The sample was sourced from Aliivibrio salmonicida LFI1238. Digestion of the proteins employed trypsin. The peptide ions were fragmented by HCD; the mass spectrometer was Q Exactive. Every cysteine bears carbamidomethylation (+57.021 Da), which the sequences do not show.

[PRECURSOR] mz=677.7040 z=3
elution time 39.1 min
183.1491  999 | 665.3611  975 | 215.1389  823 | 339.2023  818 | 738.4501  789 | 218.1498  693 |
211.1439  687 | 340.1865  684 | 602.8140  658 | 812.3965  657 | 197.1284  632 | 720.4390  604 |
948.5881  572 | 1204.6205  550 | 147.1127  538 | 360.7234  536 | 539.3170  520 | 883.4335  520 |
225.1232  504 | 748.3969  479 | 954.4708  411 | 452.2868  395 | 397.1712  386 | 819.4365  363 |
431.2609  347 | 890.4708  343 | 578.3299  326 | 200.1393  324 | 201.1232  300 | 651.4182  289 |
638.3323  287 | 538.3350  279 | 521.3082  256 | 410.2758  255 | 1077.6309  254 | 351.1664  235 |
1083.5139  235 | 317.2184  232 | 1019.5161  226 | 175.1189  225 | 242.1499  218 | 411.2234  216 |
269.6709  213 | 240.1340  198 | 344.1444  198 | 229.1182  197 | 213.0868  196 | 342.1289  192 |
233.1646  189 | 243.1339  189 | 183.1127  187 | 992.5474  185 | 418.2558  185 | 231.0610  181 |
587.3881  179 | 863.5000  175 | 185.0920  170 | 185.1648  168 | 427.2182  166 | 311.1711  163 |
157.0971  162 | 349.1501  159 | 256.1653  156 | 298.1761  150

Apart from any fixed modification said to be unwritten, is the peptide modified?
Yes. What should be reported: oxidation on M13.

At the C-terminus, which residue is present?
The residue is lysine (K).

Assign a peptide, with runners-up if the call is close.
#1 KAPIQLSPLEAAM(ox)SFNVAK	99%

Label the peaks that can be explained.
ion	m/z
y1	147.1127
y2	218.1498
y3	317.2184
y4	431.2609
y5	578.3299
y6	665.3611
y7	812.3965
y8	883.4335
y9	954.4708
y10	1083.5139
b2	200.1393
b4	410.2758
b5	538.3350
b5^2	269.6709
b6	651.4182
b7	738.4501
b8^2	418.2558
b9	948.5881
b10	1077.6309
b10^2	539.3170
y2-NH3	201.1232
y7-CH4SO	748.3969
y8-CH4SO	819.4365
y9-CH4SO	890.4708
y10-CH4SO	1019.5161
b2-NH3	183.1127
b4-NH3^2	197.1284
b5-NH3	521.3082
b7-H2O	720.4390
b7-H2O^2	360.7234
int. SP-CO	157.0971
int. PI-CO	183.1491
int. SP	185.0920
int. PI	211.1439
int. LE-CO	215.1389
int. LE-H2O	225.1232
int. IQ	242.1499
int. LE	243.1339
int. LSP	298.1761
int. PIQ	339.2023
int. PLE	340.1865
int. SFN	349.1501
int. PLEA	411.2234
int. SPLE	427.2182
int. PIQL	452.2868

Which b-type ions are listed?
b2, b4, b5, b6, b7, b8, b9 and b10.